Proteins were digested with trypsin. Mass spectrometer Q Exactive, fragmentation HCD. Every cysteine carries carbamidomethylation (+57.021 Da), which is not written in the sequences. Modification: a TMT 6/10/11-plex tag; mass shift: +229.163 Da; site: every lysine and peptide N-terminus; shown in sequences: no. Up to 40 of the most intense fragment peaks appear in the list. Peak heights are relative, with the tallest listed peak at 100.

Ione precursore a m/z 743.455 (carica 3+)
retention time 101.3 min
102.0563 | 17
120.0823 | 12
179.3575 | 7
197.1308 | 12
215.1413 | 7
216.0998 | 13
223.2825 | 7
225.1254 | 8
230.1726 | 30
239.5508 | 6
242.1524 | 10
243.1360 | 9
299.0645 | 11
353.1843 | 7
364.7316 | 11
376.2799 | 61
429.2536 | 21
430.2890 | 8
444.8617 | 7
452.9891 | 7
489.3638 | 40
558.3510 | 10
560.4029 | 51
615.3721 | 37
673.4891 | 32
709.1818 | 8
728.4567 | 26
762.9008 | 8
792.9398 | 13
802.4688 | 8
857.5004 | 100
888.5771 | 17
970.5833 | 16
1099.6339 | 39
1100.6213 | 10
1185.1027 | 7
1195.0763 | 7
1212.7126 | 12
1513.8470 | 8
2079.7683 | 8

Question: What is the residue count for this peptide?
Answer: 16 residues.

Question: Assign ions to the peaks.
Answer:
- y1 +K, 376.2799
- y2 +L, 489.3638
- y3 +A, 560.4029
- y4 +L, 673.4891
- y6 +SQ, 888.5771
- b2 +TV, 430.2890
- b3 +Q, 558.3510
- b4 +G, 615.3721
- b5 +L, 728.4567
- b6 +E, 857.5004
- b7 +I, 970.5833
- b8 +E, 1099.6339
- b9 +L, 1212.7126
- int. LE-CO, 215.1413
- int. QS, 216.0998
- int. LE-H2O, 225.1254
- int. LQ, 242.1524
- int. LE, 243.1360
- E immonium, 102.0563
- tag ion, 230.1726

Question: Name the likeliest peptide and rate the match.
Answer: TVQGLEIELQSQLALK (confidence 0.99)

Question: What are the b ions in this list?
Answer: b2, b3, b4, b5, b6, b7, b8 and b9.

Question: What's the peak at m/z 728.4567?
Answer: It is b5 at m/z 728.4567: the first 5 residues (TVQGL), charge 1+.